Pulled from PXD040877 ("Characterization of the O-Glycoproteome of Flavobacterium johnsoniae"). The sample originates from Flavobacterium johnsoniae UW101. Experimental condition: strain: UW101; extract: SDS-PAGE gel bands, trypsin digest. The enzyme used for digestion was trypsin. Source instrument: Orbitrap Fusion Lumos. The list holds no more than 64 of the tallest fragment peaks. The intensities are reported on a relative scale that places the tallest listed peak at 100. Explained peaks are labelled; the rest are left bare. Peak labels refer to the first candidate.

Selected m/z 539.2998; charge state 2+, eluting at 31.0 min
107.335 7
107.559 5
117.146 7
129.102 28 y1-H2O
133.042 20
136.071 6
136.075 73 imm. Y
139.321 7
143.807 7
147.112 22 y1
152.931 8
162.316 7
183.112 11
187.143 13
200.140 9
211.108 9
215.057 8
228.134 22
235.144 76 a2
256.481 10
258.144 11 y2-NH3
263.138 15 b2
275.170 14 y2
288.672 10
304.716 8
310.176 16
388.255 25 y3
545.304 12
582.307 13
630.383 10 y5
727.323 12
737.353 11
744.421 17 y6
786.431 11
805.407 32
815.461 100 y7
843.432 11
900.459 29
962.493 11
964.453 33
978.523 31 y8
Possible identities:
1. VYANELLQK	0.99
Modifications: none | Calculated mass: 1076.5866 Da | Bonds covered: 7 of 8 | Measured neutral mass: 1076.585 Da | Residues whose order the peaks leave open: E5-L6